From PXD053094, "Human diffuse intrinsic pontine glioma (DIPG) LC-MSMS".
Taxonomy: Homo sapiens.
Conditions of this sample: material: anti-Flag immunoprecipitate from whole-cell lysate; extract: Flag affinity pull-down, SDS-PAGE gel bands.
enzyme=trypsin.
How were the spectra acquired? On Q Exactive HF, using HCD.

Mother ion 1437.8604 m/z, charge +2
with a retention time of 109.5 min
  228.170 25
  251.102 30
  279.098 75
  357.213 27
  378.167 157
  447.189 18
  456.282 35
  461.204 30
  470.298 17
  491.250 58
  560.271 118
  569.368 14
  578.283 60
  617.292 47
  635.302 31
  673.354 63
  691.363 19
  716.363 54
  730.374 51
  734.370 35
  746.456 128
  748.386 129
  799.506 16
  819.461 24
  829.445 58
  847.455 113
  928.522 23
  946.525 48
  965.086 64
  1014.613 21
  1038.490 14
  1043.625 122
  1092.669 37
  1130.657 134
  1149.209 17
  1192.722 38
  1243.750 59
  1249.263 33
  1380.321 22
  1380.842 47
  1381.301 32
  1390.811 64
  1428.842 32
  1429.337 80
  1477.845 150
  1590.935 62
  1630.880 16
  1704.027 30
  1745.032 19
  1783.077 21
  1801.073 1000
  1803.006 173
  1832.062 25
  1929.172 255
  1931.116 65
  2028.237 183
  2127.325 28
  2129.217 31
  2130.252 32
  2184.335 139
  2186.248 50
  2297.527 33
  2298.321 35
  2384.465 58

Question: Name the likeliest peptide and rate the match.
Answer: DYVISLGVVKPLLSFISPSIPITFLR, probability 90%

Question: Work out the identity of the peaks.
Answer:
746.456: y6
1043.625: y9
1130.657: y10
1243.750: y11
1390.811: y12
1477.845: y13
1590.935: y14
1704.027: y15
1801.073: y16
1929.172: y17
965.086: y17++
2028.237: y18
1014.613: y18++
2127.325: y19
2184.335: y20
1092.669: y20++
1149.209: y21++
2384.465: y22
1192.722: y22++
1249.263: y23++
1380.321: y25++
279.098: b2
378.167: b3
491.250: b4
578.283: b5
691.363: b6
748.386: b7
847.455: b8
946.525: b9
1745.032: b16
1832.062: b17
2129.217: b20
1783.077: y16-H2O
560.271: b5-H2O
673.354: b6-H2O
730.374: b7-H2O
829.445: b8-H2O
928.522: b9-H2O
251.102: a2
819.461: a8
1428.842: prec-H2O++
1429.337: prec-NH3++
228.170: internal VK
357.213: internal SLGV

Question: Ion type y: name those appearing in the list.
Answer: y6, y9, y10, y11, y12, y13, y14, y15, y16, y17, y18, y19, y20, y21, y22, y23 and y25.